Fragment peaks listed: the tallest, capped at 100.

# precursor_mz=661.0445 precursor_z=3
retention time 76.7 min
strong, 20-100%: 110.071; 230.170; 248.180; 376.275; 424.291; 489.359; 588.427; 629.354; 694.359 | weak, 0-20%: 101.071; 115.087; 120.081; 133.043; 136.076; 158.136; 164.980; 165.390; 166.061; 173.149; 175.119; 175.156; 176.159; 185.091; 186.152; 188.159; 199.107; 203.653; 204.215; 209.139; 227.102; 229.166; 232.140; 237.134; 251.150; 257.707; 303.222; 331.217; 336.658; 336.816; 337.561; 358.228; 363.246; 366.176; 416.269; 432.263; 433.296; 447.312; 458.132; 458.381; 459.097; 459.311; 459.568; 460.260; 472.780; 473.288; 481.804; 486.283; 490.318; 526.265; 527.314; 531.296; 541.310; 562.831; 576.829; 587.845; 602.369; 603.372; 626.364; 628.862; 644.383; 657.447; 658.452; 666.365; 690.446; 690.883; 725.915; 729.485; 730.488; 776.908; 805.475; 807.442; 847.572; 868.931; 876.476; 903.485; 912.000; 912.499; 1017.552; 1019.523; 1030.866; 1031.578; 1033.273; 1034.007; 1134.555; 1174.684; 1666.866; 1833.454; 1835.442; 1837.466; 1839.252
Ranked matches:
* (tmt)-TEAYLPDDK(tmt)NK(tmt) (99%)
Mods: a TMT 6/10/11-plex tag on the N-terminus, a TMT 6/10/11-plex tag on K9 and a TMT 6/10/11-plex tag on K11
Formula: C80[13C]12H148N17[15N]3O27
Precursor error: -1.0 ppm
Share of listed intensity explained: 35%
Bonds covered: 9 of 10
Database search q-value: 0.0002
Source protein: Protein transport protein Sec16A (Sec16a, E9QAT4)
Residues: 2139-2149
Taxon: Mus musculus
Observed mass: 1980.112 Da
Identified fragments:
Y immonium	136.076
cleaved tag	230.170
a1+	303.222
b1+	331.217
y1+	376.275
y3++	424.291
a2+	432.263
b2+	460.260
y2-NH3+	473.288
y4++	481.804
y2+	490.318
b3+	531.296
y6++	587.845
y7++	644.383
a4+	666.365
b4+	694.359
y8++	725.915
b5+	807.442
y3+	847.572
b7+	1019.523
b8+	1134.555
y6+	1174.684

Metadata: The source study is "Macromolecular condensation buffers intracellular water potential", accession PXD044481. In terms of species, the sample is from Mus musculus. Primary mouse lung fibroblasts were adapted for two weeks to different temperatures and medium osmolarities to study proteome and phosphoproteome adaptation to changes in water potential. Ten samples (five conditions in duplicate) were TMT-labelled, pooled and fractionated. Experimental condition: material: primary lung fibroblasts; tmt channels: control, hypoosmotic, hyperosmotic, low temperature, high temperature (duplicates) mixed in one run. The enzyme used for digestion was trypsin. Precursors were fragmented using HCD; instrument: Q Exactive.